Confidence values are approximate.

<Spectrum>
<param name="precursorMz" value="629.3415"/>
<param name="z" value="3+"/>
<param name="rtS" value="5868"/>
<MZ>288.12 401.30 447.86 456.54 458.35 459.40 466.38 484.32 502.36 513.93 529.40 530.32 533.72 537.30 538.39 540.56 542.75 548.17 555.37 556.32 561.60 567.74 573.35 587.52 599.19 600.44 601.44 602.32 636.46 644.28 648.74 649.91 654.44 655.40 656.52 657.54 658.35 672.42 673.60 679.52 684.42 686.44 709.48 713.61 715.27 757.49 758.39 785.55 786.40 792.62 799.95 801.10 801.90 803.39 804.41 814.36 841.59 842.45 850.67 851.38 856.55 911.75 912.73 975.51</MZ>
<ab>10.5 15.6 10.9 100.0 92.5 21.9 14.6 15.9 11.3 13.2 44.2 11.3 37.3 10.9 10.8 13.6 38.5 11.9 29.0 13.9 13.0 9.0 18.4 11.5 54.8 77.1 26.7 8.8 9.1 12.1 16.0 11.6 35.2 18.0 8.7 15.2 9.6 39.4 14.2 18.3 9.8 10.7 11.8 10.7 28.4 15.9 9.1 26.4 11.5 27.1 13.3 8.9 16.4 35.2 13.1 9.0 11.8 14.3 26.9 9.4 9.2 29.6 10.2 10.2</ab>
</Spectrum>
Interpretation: SVVSEAVMGDPTLAAGLLR [99%]
Modified residues: none; Elemental formula: C81H140N22O27S; Monoisotopic mass: 1884.9979 Da; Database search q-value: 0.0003; Neutral mass: 1885.003 Da
Assignments:
  288.12 y2
  401.30 y3
  458.35 y4
  529.40 y5
  600.44 y6
  713.61 y7
  456.54 y9^2
  513.93 y10^2
  542.75 y11^2
  657.54 y13^2
  757.49 y15^2
  850.67 y17^2
  502.36 b5
  573.35 b6
  672.42 b7
  803.39 b8
  975.51 b10
  587.52 b12^2
  679.52 b14^2
  799.95 b17^2
  856.55 b18^2
  484.32 b5-H2O
  555.37 b6-H2O
  654.44 b7-H2O
  459.40 y4 iso1
  530.32 y5 iso1
  556.32 b6-H2O iso1
  601.44 y6 iso1
  655.40 b7-H2O iso1
  673.60 b7 iso1
  804.41 b8 iso1

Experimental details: The study covers Triticum aestivum and [Pennisetum] glaucum subsp. monodii. The sample: extract: total protein, SDS-PAGE pre-fractionated, in-gel tryptic digest. The proteins had been digested by trypsin. Acquired on LTQ Orbitrap Elite with CID. Expect fragment mass errors of up to 0.5 m/z.